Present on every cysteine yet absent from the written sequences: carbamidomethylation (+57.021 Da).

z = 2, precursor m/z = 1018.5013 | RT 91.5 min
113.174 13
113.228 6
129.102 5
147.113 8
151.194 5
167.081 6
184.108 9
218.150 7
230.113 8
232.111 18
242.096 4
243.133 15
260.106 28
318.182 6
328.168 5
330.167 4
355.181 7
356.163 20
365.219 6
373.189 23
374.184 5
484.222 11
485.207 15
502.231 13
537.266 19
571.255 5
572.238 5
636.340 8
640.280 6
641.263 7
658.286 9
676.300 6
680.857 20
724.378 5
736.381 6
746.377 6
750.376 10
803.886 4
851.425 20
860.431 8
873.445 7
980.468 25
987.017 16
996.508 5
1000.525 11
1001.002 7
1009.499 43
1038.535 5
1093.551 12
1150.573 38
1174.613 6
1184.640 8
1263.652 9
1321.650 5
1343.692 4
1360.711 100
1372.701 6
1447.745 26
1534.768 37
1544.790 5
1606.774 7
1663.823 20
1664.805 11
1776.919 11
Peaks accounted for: y1 +K 147.11, y2 +A 218.15, y3 +F 365.22, y5 +GD 537.27, y6 +V 636.34, y7 +N 750.38, y8 +T 851.43, y9 +E 980.47, y10 +L 1093.55, y11 +G 1150.57, y12 +L 1263.65, y13 +P 1360.71, y13(2+) 680.86, y14 +S 1447.75, y14(2+) 724.38, y15 +S 1534.77, y16 +E 1663.82, y17 +L 1776.92, b2 +QM 260.11, b3 +L 373.19, b4 +E 502.23, b6 +SS 676.30, y1-H2O 129.10, y13-NH3 1343.69, b2-H2O 242.10, b3-H2O 355.18, b3-NH3 356.16, b4-H2O 484.22, b4-NH3 485.21, b5-H2O 571.26, b5-NH3 572.24, b6-H2O 658.29, b10-H2O 1038.54, a2 232.11, parent-H2O(2+) 1009.50, int. LE 243.13, int. LES 330.17
Rank 1: QMLESSPLGLETNVGDFAK [firm]
Calculated monoisotopic mass: 2034.9932 Da; Error: -2.5 ppm; Cleavages seen: 16 of 18; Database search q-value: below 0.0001; Observed mass: 2034.988 Da
Probable second peptide in the scan: FGILDGLM[Oxidation]TTVHSTTATQK (2+, m/z 1019.02): b3 318.18, y7 736.38, y8 873.45, y11 1174.61, y15 1606.77

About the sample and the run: Cleaved with trypsin. Recorded with HCD fragmentation (instrument: Orbitrap Exploris 480).